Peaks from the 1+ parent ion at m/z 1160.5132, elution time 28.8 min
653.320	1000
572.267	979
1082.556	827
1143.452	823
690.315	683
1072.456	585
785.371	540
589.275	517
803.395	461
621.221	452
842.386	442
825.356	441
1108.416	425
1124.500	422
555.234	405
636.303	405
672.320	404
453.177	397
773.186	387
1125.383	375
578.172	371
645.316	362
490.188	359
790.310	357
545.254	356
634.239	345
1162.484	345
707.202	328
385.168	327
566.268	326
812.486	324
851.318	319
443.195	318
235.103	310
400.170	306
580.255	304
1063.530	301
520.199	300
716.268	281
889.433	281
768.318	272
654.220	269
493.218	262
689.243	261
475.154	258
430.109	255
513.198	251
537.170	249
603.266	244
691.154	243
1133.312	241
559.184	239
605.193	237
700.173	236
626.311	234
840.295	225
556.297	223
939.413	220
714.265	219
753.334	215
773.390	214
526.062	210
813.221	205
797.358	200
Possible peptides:
1. NENLTVNGGGW | almost certain, 99%
PTMs: none; Formula: C49H73N15O18; Calculated mass: 1159.5258 Da; Mass error: -17.1 ppm; Explained intensity: 33%; Backbone bonds with an ion: 6 of 10; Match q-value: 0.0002
Peak annotations: 490.188 [y(5)]; 555.234 [b(5)-NH3]; 572.267 [b(5)]; 589.275 [y(6)]; 653.320 [b(6)-H2O]; 672.320 [y(7)-H2O]; 690.315 [y(7)]; 768.318 [b(7)-NH3]; 785.371 [b(7)]; 803.395 [y(8)]; 825.356 [b(8)-NH3]; 842.386 [b(8)]; 939.413 [b(10)-NH3]; 1143.452 [p-NH3]

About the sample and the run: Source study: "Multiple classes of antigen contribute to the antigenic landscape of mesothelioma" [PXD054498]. Source species: Homo sapiens. The sample: material: pleural effusion cells; clinical group: epithelioid malignant pleural mesothelioma; extract: HLA class I peptides (W6/32 immunoprecipitation). Take into account that no protease digestion was applied to these peptides. The data come from Bruker Daltonics timsTOF series.